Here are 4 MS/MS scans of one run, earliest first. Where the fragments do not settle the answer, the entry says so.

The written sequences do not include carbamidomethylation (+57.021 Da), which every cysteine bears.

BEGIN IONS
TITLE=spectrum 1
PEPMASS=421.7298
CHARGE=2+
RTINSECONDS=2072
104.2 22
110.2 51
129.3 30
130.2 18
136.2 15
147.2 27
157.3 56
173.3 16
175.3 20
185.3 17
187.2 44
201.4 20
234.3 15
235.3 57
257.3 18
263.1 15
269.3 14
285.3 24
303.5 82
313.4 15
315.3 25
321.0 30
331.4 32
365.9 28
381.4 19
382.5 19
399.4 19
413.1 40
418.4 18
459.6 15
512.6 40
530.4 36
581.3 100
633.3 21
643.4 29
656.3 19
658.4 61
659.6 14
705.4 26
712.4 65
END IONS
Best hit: HFNLPSK - 0.85
Modified residues: none
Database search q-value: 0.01
Protein match: TBC1 domain family member 24 (Tbc1d24, Q3UUG6)
Residues: 489-495
Fragment annotation: 147.2 y1 +K; 234.3 y2 +S; 331.4 y3 +P; 705.4 y6 +FNL; 285.3 b2 +HF; 399.4 b3 +N; 512.6 b4 +L; 129.3 y1-H2O; 313.4 y3-H2O; 381.4 b3-H2O; 257.3 a2; 413.1 precursor-H2O++

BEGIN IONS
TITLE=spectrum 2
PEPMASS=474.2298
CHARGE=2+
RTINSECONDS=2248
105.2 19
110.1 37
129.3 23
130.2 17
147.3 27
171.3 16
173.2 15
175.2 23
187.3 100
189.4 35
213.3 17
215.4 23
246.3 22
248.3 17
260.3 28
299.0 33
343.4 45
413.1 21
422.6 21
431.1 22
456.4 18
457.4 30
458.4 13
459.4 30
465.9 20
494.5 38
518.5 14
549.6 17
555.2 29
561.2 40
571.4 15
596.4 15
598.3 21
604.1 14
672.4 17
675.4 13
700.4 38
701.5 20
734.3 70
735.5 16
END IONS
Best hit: SCEIDPVK - 0.98
Modified residues: only the fixed ones
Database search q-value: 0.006
Fragment annotation: 147.3 y1 +K; 246.3 y2 +V; 343.4 y3 +P; 571.4 y5 +ID; 700.4 y6 +E; 431.1 y7++ +C; 248.3 b2 +SC; 129.3 y1-H2O; 701.5 y6 iso1

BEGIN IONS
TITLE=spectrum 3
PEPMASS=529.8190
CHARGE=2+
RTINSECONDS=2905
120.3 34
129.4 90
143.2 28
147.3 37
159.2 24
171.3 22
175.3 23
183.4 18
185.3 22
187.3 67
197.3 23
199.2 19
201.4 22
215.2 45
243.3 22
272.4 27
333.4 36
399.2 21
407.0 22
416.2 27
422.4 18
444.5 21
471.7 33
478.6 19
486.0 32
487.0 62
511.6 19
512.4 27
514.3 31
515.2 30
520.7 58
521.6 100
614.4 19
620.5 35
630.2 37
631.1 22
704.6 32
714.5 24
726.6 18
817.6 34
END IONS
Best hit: unassigned

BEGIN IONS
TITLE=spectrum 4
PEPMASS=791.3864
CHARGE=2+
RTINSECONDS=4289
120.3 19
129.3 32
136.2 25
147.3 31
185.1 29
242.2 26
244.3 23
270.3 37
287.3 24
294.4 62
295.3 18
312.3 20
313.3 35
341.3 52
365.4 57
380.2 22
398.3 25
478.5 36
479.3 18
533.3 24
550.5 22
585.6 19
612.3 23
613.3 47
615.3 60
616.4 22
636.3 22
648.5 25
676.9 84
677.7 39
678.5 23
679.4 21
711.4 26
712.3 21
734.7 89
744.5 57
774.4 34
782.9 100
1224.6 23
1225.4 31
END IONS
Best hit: unassigned

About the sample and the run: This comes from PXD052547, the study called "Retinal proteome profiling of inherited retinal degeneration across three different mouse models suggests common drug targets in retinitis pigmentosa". Source organism: Mus musculus. The study profiles the retinal proteome of three inherited retinal degeneration mouse models (rd10, RhoP23H/WT and Rpe65 knockout) against age- and sex-matched wild-type mice to find shared disease pathways and drug targets in retinitis pigmentosa. Cohorts were raised at two institutions and measured in three facilities with data-dependent or data-independent acquisition. The runs here are P23H heterozygous retinas from one data-dependent acquisition cohort. The peptides result from digestion with trypsin. Instrument: Orbitrap Fusion Lumos, HCD. The fragment scans are low resolution (about ±0.5 m/z).